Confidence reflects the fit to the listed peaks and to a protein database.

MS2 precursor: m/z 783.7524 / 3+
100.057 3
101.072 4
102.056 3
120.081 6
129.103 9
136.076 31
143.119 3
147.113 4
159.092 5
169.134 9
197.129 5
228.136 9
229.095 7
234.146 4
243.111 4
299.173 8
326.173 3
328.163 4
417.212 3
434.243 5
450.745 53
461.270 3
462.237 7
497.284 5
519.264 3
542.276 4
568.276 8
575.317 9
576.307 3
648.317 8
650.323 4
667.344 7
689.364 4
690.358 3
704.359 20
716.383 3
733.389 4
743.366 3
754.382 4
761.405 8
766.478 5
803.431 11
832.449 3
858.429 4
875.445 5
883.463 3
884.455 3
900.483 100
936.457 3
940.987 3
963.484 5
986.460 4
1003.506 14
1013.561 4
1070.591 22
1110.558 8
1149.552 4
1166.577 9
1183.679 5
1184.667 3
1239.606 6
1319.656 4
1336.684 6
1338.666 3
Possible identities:
1. AGVAYWINQYLGLPVENQVSK, 99%
Theoretical neutral mass: 2348.2165 Da
Matched intensity: 79%
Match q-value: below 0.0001
Source protein: HMGL-like domain protein (DVU_0398, Q72F17)
Residues: 389-409
Species: Nitratidesulfovibrio vulgaris
Observed mass: 2348.235 Da
Fragment assignments: 101.072 is a(2), 102.056 is imm. E, 129.103 is y(1)-H2O, 136.076 is imm. Y, 147.113 is y(1), 159.092 is imm. W, 169.134 is int PV-CO, 197.129 is int PV, 228.136 is b(3), 234.146 is y(2), 243.111 is int NQ, 299.173 is b(4), 326.173 is int PVE, 434.243 is a(5), 450.745 is y(8)++, 461.270 is y(4), 462.237 is b(5), 542.276 is int WINQ, 568.276 is int PVENQ, 575.317 is y(5), 648.317 is b(6), 667.344 is int PVENQV, 704.359 is y(6), 761.405 is b(7), 803.431 is y(7), 875.445 is b(8), 883.463 is y(8)-NH3, 900.483 is y(8), 1003.506 is b(9), 1013.561 is y(9), 1070.591 is y(10), 1149.552 is b(10)-NH3, 1166.577 is b(10), 1183.679 is y(11), 1319.656 is b(12)-NH3, 1336.684 is b(12)

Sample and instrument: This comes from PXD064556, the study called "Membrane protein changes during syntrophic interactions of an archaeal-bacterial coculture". Organisms in this study: Nitratidesulfovibrio vulgaris str. Hildenborough and Methanococcus maripaludis S2. Sample conditions: material: whole cells; medium: CCMA medium, anaerobic, 37 °C; time: stationary phase. Protease for the digest: trypsin. The mass spectrometer used was Orbitrap Exploris 480, with HCD as the fragmentation method.